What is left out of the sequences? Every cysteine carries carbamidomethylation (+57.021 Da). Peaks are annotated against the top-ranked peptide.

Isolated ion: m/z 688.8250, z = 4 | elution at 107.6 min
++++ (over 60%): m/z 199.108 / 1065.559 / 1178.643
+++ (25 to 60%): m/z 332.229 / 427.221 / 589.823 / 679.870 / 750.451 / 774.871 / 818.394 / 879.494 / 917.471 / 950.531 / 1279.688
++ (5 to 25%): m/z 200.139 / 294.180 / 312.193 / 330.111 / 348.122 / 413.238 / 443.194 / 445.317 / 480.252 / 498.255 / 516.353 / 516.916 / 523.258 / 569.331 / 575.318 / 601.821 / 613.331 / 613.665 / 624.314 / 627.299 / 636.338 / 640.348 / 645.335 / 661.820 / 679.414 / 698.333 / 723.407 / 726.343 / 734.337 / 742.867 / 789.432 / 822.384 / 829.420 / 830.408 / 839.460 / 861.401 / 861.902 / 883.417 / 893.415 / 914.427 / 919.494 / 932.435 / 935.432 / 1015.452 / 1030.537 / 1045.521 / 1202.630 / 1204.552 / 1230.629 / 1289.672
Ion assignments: 822.384 y7, 893.415 y8 +A, 661.820 y12^2, 726.343 y13^2 +E, 774.871 y14^2 +P, 516.916 y14^3, 818.394 y15^2 +S, 861.902 y16^2 +S, 935.432 y17^2 +F, 1015.452 y18^2 +C, 624.314 b6, 883.417 b8 +VC, 1204.552 b11 +FSS, 829.420 y8-CH4SO, 742.867 y14-CH4SO^2, 199.108 b2-NH3
Proposed peptide: SKGFGFVCFSSPEEATKAVTEM(+15.99)NGR (good, 90%)
PTMs: oxidation on M22; Formula: C118H182N32O40S2; Mass error: +2.8 ppm; Bond coverage: 10 of 24

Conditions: Species of origin: Homo sapiens. Conditions of this sample: strain: HEK293T; material: cells. For digestion, trypsin was used. Peptide fragmentation: HCD.